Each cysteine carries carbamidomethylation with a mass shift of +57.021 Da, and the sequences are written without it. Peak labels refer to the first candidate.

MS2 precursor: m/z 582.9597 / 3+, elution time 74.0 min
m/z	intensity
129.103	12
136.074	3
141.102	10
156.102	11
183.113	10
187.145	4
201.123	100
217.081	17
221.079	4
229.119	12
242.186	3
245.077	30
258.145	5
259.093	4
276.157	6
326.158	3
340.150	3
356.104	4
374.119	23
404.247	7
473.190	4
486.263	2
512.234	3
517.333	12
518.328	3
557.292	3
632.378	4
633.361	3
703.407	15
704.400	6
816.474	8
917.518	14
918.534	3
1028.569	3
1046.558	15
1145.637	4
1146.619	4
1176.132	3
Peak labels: 129.103 y1-H2O, 201.123 a2, 217.081 internal DE-CO, 229.119 b2, 242.186 internal LK, 245.077 internal DE, 258.145 y2-H2O, 259.093 internal EE, 276.157 y2, 374.119 internal DEE, 404.247 y3, 473.190 b4, 517.333 y4, 703.407 y6, 816.474 y7, 917.518 y8, 1028.569 y9-H2O, 1046.558 y9, 1145.637 y10
Best candidate: DIDEEVETLADLKEK - 0.99
PTMs: none | Molecular formula: C74H123N17O31 | Precursor mass error: +0.1 ppm | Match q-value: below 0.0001 | Protein match: Trigger factor (tig, Q04M73) | Measured neutral mass: 1745.857 Da | Residues the ladder does not order: D1-I2, D3-E4, A10-D11, E14-K15

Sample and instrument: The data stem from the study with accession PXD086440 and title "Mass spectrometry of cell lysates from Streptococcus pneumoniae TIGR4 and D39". Organisms in this study: Streptococcus pneumoniae TIGR4 and Streptococcus pneumoniae D39. Conditions of this sample: strain: TIGR4; genotype: wild type; material: cell lysate; extract: size-exclusion fractions 4-5, >10 kDa, SDS-PAGE band. The protease used was trypsin. The mass spectrometer used for acquisition was Q Exactive HF.